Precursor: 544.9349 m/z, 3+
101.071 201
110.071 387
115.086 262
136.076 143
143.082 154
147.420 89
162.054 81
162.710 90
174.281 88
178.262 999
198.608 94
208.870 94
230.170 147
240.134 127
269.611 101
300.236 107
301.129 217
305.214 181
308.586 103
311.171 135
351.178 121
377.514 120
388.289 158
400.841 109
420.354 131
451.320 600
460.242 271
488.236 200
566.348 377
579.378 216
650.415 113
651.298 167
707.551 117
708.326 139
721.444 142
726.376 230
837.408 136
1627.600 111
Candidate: AAAHHYGAQC(cam)DK(tmtpro)
Conf.: firm
Mods: carbamidomethylation on C10 and a TMTpro tag on K12
Molecular formula: C63[13C]7H106N20[15N]2O21S
Theoretical neutral mass: 1631.7799 Da
Cleavages seen: 8 of 11
Taxon: Mus musculus
Order not fixed by the main ion series: A3-H4, A8-Q9
Peaks accounted for: 451.320 y1; 110.071 immonium H; 566.348 y2; 460.242 a5; 115.086 a2; 726.376 y3; 301.129 internal HY; 101.071 immonium Q; 488.236 b5; 305.214 cleaved tag; 651.298 b6; 143.082 b2; 136.076 immonium Y; 708.326 b7; 837.408 y4-NH3; 351.178 b4

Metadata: This sample is of Mus musculus origin. Recorded for this sample: material: heart. Digestion enzyme: trypsin. Measured on Orbitrap Fusion Lumos (HCD).